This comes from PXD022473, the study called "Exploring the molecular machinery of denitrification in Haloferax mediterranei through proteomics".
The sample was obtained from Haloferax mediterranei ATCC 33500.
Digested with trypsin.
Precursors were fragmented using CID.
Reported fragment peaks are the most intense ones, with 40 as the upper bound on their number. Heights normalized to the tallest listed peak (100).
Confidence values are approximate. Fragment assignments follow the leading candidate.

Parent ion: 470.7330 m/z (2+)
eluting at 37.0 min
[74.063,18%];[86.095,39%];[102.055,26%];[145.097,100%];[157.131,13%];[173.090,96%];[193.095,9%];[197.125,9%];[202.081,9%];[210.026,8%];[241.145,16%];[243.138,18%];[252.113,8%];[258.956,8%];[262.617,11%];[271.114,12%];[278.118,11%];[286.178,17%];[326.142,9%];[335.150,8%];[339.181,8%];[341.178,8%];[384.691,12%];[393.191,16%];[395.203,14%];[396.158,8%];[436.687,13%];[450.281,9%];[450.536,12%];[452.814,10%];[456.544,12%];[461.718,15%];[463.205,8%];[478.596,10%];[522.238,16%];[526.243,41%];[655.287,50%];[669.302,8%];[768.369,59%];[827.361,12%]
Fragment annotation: 395.203 y3 +GYR; 526.243 y4 +M; 655.287 y5 +E; 768.369 y6 +L; 384.691 y6²⁺; 173.090 b2 +TA; 286.178 b3 +L; 145.097 a2; 86.095 imm. L/I; 102.055 imm. E
Likeliest peptide: TALEMGYR
Confidence in the match: high, 99%
Mods: none; Chemical formula: C40H65N11O13S; Explained intensity: 58%; Bonds covered: 4 of 7; Observed mass: 939.451 Da; Order not fixed by the main ion series: T1-A2, G6-R8